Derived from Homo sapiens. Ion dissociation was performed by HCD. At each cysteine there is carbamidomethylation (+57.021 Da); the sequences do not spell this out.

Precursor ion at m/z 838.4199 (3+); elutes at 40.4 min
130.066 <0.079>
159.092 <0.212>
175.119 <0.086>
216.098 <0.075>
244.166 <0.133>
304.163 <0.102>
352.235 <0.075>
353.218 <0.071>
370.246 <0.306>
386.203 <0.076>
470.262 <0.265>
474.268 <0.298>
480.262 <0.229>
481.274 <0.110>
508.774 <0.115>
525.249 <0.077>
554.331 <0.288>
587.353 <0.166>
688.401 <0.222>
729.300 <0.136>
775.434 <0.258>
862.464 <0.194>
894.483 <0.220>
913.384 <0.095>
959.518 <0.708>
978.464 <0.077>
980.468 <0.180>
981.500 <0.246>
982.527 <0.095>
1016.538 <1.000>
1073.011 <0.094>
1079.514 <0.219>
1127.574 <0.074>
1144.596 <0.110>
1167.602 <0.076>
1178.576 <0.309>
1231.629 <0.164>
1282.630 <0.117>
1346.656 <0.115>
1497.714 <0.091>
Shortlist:
1) KQLPSPGWSWDSQGPSSTLGLER	near certain
Mods: none
Monoisotopic mass: 2512.2347 Da
Mass error: +1.3 ppm
Matched intensity: 76%
Cleavages seen: 15 of 22
Order taken from the database: K1-L3, P4-S5, P6-W8, S9-W10, G20-L21
Explained peaks:
- 175.119: y1
- 304.163: y2
- 474.268: y4
- 587.353: y5
- 688.401: y6
- 775.434: y7
- 862.464: y8
- 959.518: y9
- 480.262: y9++
- 1016.538: y10
- 508.774: y10++
- 1144.596: y11
- 1231.629: y12
- 1346.656: y13
- 980.468: y18++
- 370.246: b3
- 554.331: b5
- 894.483: b8
- 1167.602: b10
- 1282.630: b11
- 1497.714: b13
- 1127.574: y11-NH3
- 352.235: b3-H2O
- 353.218: b3-NH3
- 216.098: int. SQ
- 525.249: int. PSPGW
- 729.300: int. PGWSWD
- 159.092: Imm-W